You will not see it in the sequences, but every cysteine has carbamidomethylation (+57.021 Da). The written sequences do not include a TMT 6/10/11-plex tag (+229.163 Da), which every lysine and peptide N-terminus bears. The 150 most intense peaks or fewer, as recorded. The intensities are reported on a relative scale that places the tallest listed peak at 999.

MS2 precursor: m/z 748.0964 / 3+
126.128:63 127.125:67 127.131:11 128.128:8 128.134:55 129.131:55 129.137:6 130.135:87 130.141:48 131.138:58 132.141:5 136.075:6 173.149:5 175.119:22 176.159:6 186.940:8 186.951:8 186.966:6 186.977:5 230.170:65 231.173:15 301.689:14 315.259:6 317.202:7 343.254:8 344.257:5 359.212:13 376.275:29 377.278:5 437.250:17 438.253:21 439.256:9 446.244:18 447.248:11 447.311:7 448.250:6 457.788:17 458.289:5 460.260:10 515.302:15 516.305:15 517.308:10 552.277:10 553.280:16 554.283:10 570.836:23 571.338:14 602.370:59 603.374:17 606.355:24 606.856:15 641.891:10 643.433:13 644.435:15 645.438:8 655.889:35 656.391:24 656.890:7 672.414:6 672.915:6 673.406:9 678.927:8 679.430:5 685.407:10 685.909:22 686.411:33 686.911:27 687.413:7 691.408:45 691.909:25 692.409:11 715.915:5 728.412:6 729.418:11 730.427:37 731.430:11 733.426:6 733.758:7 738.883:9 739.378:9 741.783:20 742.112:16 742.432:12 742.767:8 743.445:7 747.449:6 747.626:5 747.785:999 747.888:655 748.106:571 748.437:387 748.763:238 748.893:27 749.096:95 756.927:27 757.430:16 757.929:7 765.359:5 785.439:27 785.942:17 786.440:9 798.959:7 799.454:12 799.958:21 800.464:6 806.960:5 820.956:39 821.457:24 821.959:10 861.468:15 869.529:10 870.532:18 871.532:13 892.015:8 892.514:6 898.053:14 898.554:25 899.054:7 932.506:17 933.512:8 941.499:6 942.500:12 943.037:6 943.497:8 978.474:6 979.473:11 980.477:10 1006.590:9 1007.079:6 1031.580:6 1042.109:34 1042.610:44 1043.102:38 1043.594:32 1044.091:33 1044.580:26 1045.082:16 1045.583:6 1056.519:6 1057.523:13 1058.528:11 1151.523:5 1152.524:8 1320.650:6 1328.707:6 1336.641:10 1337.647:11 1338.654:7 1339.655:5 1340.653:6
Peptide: ETPKPEAVAMGAPEK (0.99)
Formula: C91[13C]12H171N20[15N]3O29S; Mass error: +1.2 ppm; Intensity explained: 23%; Bond coverage: 11 of 14; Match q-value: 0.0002; From protein: MerR family transcriptional regulator (E8L03_00330, A0ABX6NA40); Location: 775-789; Protein's organism: Oceanidesulfovibrio marinus; Observed mass: 2241.267 Da
Interpreted peaks: 376.275 (y1), 602.370 (y3), 301.689 (y3++), 673.406 (y4), 730.427 (y5), 861.468 (y6), 932.506 (y7), 1031.580 (y8), 1328.707 (y11), 892.015 (y13++), 359.212 (b1), 460.260 (b2), 457.788 (b4++), 570.836 (b6++), 606.355 (b7++), 655.889 (b8++), 691.408 (b9++), 756.927 (b10++), 785.439 (b11++), 820.956 (b12++), 230.170 (tag ion), 126.128 (tag reporter), 127.125 (tag reporter), 127.131 (tag reporter), 128.128 (tag reporter), 128.134 (tag reporter), 129.131 (tag reporter), 129.137 (tag reporter), 130.135 (tag reporter), 130.141 (tag reporter), 131.138 (tag reporter), 132.141 (tag reporter iso1), 231.173 (tag ion iso1), 377.278 (y1 iso1), 458.289 (b4++ iso1), 571.338 (b6++ iso1), 603.374 (y3 iso1), 606.856 (b7++ iso1), 656.391 (b8++ iso1), 656.890 (b8++ iso2), 691.909 (b9++ iso1), 692.409 (b9++ iso2), 731.430 (y5 iso1), 757.430 (b10++ iso1), 757.929 (b10++ iso2), 785.942 (b11++ iso1), 786.440 (b11++ iso2), 821.457 (b12++ iso1), 821.959 (b12++ iso2), 892.514 (y13++ iso1), 933.512 (y7 iso1)

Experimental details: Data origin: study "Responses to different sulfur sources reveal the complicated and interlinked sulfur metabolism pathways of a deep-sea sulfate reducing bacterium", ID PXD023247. Sample origin: Oceanidesulfovibrio marinus. Recorded for this sample: run type: fraction series; strain: CS1; material: cells. Digestion enzyme: trypsin. The peptide ions were fragmented by HCD; the mass spectrometer was Q Exactive Plus.